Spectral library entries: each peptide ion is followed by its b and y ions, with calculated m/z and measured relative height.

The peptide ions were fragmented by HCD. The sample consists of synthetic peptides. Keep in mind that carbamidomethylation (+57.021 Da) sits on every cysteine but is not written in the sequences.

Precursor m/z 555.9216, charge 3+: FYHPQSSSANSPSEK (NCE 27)
147.113 | 5 "y1"
230.624 | 6 "y4^2"
274.140 | 6 "y5^2"
276.155 | 2 "y2"
311.139 | 1 "b2"
331.161 | 5 "y6^2"
337.158 | 13 "b5^2"
363.187 | 8 "y3"
366.680 | 5 "y7^2"
380.674 | 12 "b6^2"
410.196 | 10 "y8^2"
424.190 | 7 "b7^2"
448.198 | 33 "b3"
453.712 | 6 "y9^2"
460.240 | 65 "y4"
467.706 | 9 "b8^2"
503.225 | 2 "b9^2"
547.272 | 52 "y5"
560.246 | 5 "b10^2"
603.762 | 7 "b11^2"
609.784 | 14 "y12^2"
661.315 | 100 "y6"
673.309 | 16 "b5"
678.313 | 5 "y13^2"
732.352 | 41 "y7"
759.845 | 8 "y14^2"
760.326 | 20 "b14^2"
760.341 | 20 "b6"
819.384 | 46 "y8"
847.373 | 16 "b7"
906.416 | 11 "y9"
934.405 | 27 "b8"
993.448 | 6 "y10"
1005.442 | 23 "b9"
1119.485 | 8 "b10"
1206.517 | 3 "b11"

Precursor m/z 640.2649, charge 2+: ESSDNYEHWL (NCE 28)
132.102 | 18 "y1"
217.082 | 22 "b2"
318.181 | 30 "y2"
455.240 | 100 "y3"
584.283 | 47 "y4"
696.247 | 4 "b6"
747.346 | 50 "y5"
861.389 | 46 "y6"
962.349 | 8 "b8"
976.416 | 27 "y7"
1063.448 | 38 "y8"
1150.480 | 10 "y9"

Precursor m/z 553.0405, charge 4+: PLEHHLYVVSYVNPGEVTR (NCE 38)
175.119 | 21 "y1"
211.144 | 16 "b2"
243.134 | 4 "b6^3"
276.167 | 11 "y2"
307.656 | 6 "b5^2"
329.680 | 51 "y6^2"
340.187 | 4 "b3"
364.198 | 19 "b6^2"
375.235 | 15 "y3"
445.730 | 64 "b7^2"
477.246 | 12 "b4"
495.264 | 61 "b8^2"
504.278 | 20 "y4"
544.798 | 14 "b9^2"
561.299 | 54 "y5"
588.314 | 21 "b10^2"
614.305 | 13 "b5"
658.352 | 100 "y6"
660.351 | 7 "y12^2"
669.846 | 4 "b11^2"
727.389 | 25 "b6"
772.395 | 18 "y7"
890.452 | 25 "b7"
935.484 | 4 "y16^2"
989.520 | 19 "b8"
1088.589 | 5 "b9"
1175.621 | 6 "b10"

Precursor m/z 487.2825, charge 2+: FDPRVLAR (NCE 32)
175.119 | 2 "y1"
246.156 | 1 "y2"
263.103 | 1 "b2"
307.708 | 1 "y5^2"
356.235 | 100 "y6^2"
359.240 | 1 "y3"
458.309 | 1 "y4"
728.409 | 1 "b6"
799.446 | 1 "b7"

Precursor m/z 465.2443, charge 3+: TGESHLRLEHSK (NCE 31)
147.113 | 17 "y1"
159.076 | 27 "b2"
234.145 | 16 "y2"
288.119 | 4 "b3"
371.204 | 7 "y3"
441.761 | 5 "y7^2"
510.291 | 11 "y8^2"
553.807 | 49 "y9^2"
580.794 | 6 "b10^2"
618.328 | 59 "y10^2"
624.310 | 8 "b11^2"
625.294 | 7 "b6"
646.839 | 100 "y11^2"
769.432 | 4 "y6"

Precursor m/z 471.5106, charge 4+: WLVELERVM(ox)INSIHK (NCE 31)
147.113 | 24 "y1"
242.648 | 3 "y4^2"
284.172 | 45 "y2"
300.171 | 19 "b2"
397.256 | 9 "y3"
399.239 | 4 "b3"
452.587 | 9 "y11^3"
463.758 | 3 "b7^2"
484.288 | 36 "y4"
557.313 | 5 "y9^2"
598.331 | 24 "y5"
621.835 | 33 "y10^2"
678.377 | 86 "y11^2"
711.415 | 49 "y6"
742.898 | 100 "y12^2"
743.890 | 33 "b12^2"
792.432 | 18 "y13^2"

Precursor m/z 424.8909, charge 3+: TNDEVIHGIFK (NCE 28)
147.113 | 33 "y1"
216.098 | 38 "b2"
294.181 | 39 "y2"
301.176 | 40 "y5^2"
331.125 | 8 "b3"
357.719 | 40 "y6^2"
405.193 | 1 "b7^2"
407.253 | 53 "y7^2"
433.704 | 2 "b8^2"
460.167 | 5 "b4"
464.287 | 71 "y4"
471.774 | 26 "y8^2"
529.287 | 97 "y9^2"
559.236 | 3 "b5"
586.309 | 56 "y10^2"
601.346 | 100 "y5"
714.430 | 79 "y6"
813.498 | 35 "y7"
866.400 | 1 "b8"
942.541 | 11 "y8"
979.484 | 1 "b9"
1057.568 | 3 "y9"

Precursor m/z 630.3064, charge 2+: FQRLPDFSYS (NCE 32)
106.050 | 8 "y1"
269.113 | 69 "y2"
276.134 | 8 "b2"
321.690 | 2 "b5^2"
356.145 | 3 "y3"
379.203 | 9 "b6^2"
432.235 | 33 "b3"
452.737 | 6 "b7^2"
496.253 | 11 "b8^2"
503.214 | 1 "y4"
545.319 | 27 "b4"
577.785 | 2 "b9^2"
642.372 | 3 "b5"
715.293 | 4 "y6"
757.399 | 97 "b6"
828.377 | 1 "y7"
904.468 | 42 "b7"
984.479 | 14 "y8"
991.500 | 100 "b8"
1112.537 | 2 "y9"
1154.563 | 3 "b9"

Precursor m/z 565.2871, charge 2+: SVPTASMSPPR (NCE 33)
175.119 | 11 "y1"
187.108 | 9 "b2"
272.172 | 2 "y2"
369.224 | 18 "y3"
385.208 | 1 "b4"
456.257 | 23 "y4"
472.237 | 100 "y9^2"
587.297 | 15 "y5"
674.318 | 34 "b7"
674.329 | 34 "y6"
745.366 | 49 "y7"
846.414 | 35 "y8"
943.467 | 40 "y9"

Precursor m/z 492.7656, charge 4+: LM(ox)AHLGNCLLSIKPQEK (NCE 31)
147.113 | 21 "y1"
235.115 | 10 "b4^2"
251.137 | 5 "y4^2"
261.127 | 6 "b2"
276.155 | 8 "y2"
291.657 | 3 "b5^2"
315.184 | 5 "y5^2"
320.168 | 3 "b6^2"
332.164 | 3 "b3"
371.727 | 5 "y6^2"
377.189 | 8 "b7^2"
404.214 | 2 "y3"
405.897 | 3 "y10^3"
415.243 | 39 "y7^2"
443.911 | 2 "y11^3"
457.205 | 35 "b8^2"
469.223 | 32 "b4"
471.785 | 57 "y8^2"
500.613 | 5 "y13^3"
501.267 | 100 "y4"
513.747 | 11 "b9^2"
528.327 | 15 "y9^2"
546.299 | 20 "y14^3"
569.979 | 32 "y15^3"
582.307 | 6 "b5"
608.342 | 18 "y10^2"
613.805 | 4 "b11^2"
618.990 | 78 "y16^3"
629.362 | 39 "y5"
639.328 | 4 "b6"
665.363 | 15 "y11^2"
693.874 | 35 "y12^2"
742.446 | 16 "y6"
750.416 | 15 "y13^2"
753.371 | 9 "b7"
818.946 | 4 "y14^2"
829.478 | 53 "y7"
913.402 | 18 "b8"
942.562 | 20 "y8"
1026.486 | 5 "b9"
1055.646 | 3 "y9"

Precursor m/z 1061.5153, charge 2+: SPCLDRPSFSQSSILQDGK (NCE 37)
147.113 | 28 "y1"
185.092 | 19 "b2"
204.134 | 100 "y2"
319.161 | 68 "y3"
345.123 | 10 "b3"
447.220 | 22 "y4"
530.748 | 12 "b9^2"
560.304 | 44 "y5"
638.293 | 19 "b11^2"
681.809 | 15 "b12^2"
729.335 | 45 "b6"
826.388 | 11 "b7"
913.420 | 11 "b8"
1060.488 | 14 "b9"
1147.520 | 16 "b10"
1449.643 | 25 "b13"
1562.727 | 12 "b14"
1675.811 | 13 "b15"

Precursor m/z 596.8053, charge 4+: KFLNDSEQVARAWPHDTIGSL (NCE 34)
110.071 | 14 "imm H"
132.102 | 100 "y1"
219.134 | 43 "y2"
276.171 | 9 "b2"
389.255 | 8 "b3"
417.703 | 3 "b7^2"
531.267 | 4 "b9^2"
548.283 | 2 "b14^3"
593.969 | 14 "b15^3"
618.325 | 13 "b5"
632.311 | 74 "b16^3"
644.836 | 3 "b11^2"
665.989 | 85 "y18^3"
665.994 | 85 "b17^3"
680.354 | 17 "b12^2"
703.684 | 5 "y19^3"
703.689 | 5 "b18^3"
722.696 | 24 "b19^3"
751.706 | 8 "b20^3"
752.706 | 4 "y20^3"
773.394 | 32 "b13^2"
821.920 | 6 "b14^2"
834.399 | 6 "b7"
890.450 | 14 "b15^2"
947.963 | 4 "b16^2"
998.480 | 5 "y18^2"
998.487 | 5 "b17^2"